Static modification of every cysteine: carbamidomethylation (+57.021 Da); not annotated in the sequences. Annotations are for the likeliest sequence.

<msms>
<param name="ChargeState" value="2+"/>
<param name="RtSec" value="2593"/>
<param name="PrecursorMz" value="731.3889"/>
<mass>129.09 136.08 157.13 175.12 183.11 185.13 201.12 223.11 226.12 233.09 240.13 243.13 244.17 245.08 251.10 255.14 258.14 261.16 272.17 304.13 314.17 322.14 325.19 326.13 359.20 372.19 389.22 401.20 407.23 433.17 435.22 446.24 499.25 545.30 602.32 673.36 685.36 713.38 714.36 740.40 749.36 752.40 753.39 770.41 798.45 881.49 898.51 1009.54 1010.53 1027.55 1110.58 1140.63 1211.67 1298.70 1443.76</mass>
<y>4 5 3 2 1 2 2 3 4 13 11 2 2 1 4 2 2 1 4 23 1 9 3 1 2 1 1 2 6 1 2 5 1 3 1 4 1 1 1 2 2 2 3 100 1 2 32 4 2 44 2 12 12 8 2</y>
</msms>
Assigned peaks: {"136.08": "immonium Y", "157.13": "internal-AI-CO", "175.12": "y1", "185.13": "internal-AI", "223.11": "a2", "226.12": "internal-PQ", "233.09": "b2-H2O", "240.13": "internal-EK-H2O", "243.13": "internal-IE", "251.10": "b2", "255.14": "y2-NH3", "258.14": "internal-EK", "304.13": "b3-H2O", "314.17": "internal-AIE", "322.14": "b3", "325.19": "internal-PQV", "359.20": "y3", "401.20": "internal-SAIE", "407.23": "a4", "435.22": "b4", "446.24": "y4", "499.25": "internal-PQVSS", "545.30": "y5", "673.36": "y6", "752.40": "y7-H2O", "753.39": "y7-NH3", "770.41": "y7", "881.49": "y8-NH3", "898.51": "y8", "1009.54": "y9-H2O", "1010.53": "y9-NH3", "1027.55": "y9", "1140.63": "y10", "1211.67": "y11", "1298.70": "y12"}
ID: YSAIEKPQVSSPR [high, 99%]
Explained intensity: 91%
Cleavages seen: 11 of 12
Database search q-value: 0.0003
Order not shown by the fragments: S11-P12

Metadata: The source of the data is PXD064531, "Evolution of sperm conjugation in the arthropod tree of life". The sample: organism: Cuerna striata; material: spermatostyles (pooled from several males); extract: SDS-PAGE gel slice, in-gel tryptic digest; fraction: gel slice 4. Protease: trypsin. What were the spectra measured on? Orbitrap Fusion Lumos.